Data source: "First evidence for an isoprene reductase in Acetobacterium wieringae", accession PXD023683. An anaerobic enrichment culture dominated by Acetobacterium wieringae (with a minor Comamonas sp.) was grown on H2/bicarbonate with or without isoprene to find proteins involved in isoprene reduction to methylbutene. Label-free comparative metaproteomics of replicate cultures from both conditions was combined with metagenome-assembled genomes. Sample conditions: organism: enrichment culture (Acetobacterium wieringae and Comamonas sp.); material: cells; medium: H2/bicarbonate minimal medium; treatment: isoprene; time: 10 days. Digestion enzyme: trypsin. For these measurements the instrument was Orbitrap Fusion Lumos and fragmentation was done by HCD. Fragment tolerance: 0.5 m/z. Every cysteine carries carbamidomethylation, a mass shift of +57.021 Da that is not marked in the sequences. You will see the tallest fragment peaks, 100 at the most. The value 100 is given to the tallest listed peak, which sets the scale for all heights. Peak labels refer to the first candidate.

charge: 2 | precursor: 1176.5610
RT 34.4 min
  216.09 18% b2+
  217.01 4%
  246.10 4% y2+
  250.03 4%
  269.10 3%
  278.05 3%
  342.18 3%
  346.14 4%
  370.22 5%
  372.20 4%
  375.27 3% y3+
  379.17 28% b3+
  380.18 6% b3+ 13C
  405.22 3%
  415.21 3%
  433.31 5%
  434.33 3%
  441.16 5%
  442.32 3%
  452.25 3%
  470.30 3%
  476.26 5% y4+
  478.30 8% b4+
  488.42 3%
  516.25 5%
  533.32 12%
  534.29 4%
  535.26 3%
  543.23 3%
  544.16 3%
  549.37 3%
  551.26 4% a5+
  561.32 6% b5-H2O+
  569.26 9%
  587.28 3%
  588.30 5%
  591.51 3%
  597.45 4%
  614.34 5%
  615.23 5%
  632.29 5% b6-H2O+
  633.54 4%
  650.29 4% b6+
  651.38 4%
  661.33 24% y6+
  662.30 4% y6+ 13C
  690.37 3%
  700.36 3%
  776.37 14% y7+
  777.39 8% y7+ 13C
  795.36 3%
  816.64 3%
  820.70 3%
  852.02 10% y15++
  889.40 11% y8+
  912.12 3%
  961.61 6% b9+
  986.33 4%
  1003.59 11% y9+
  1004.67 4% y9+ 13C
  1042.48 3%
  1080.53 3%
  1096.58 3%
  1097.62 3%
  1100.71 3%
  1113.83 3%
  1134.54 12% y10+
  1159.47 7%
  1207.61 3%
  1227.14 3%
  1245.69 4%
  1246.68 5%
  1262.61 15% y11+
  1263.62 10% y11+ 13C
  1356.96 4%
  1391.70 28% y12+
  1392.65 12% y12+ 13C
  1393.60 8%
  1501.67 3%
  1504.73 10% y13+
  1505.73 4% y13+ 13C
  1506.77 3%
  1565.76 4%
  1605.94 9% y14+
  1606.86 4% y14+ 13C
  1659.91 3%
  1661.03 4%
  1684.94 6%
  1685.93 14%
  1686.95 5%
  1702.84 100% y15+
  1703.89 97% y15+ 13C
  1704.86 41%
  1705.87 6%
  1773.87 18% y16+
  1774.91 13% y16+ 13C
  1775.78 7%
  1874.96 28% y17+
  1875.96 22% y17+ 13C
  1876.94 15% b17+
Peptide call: TNYVTAPTIEQMNIDANTEAR
Match confidence: very high, 99%
Modified residues: none
Formula: C98H158N28O37S
Monoisotopic mass: 2351.1063 Da
Matched intensity: 65%
Backbone bonds with an ion: 17 of 20
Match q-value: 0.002
Measured neutral mass: 2351.107 Da
Peptide ends: one end was not made by the enzyme
Order not fixed by the main ion series: T1-N2, A16-N17, A20-R21